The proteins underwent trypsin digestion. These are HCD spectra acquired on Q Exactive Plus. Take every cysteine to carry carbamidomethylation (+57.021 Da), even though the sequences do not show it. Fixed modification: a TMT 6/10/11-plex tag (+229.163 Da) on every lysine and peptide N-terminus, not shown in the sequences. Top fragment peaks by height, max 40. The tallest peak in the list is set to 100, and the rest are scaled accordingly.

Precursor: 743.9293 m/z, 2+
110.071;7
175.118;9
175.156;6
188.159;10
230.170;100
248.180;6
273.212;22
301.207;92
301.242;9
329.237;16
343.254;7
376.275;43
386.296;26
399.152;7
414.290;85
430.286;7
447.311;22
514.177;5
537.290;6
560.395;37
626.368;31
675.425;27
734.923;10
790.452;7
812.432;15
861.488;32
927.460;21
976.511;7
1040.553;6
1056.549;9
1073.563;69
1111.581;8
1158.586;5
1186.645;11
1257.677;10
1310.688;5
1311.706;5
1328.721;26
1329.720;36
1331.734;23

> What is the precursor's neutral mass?
1485.844 Da = 2 × (m/z − 1.00728).

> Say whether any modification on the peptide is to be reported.
Modifications to report: none.

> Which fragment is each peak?
whole tag = 230.170, a1 = 273.212, b1 = 301.207, y1 = 376.275, a2 = 386.296, internal PDAD = 399.152, b2 = 414.290, y2-NH3 = 430.286, y2 = 447.311, internal PDADD = 514.177, y8 2+ = 537.290, y3 = 560.395, b4 = 626.368, y4 = 675.425, precursor-H2O 2+ = 734.923, y5 = 790.452, b6 = 812.432, y6 = 861.488, b7 = 927.460, y7 = 976.511, b8 = 1040.553, y8-NH3 = 1056.549, y8 = 1073.563, b9 = 1111.581, y9 = 1186.645

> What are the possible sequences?
  ALPDADDLAK (prob. 99%)

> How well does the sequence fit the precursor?
Theoretical m/z = 743.9295, thus error = -0.3 ppm.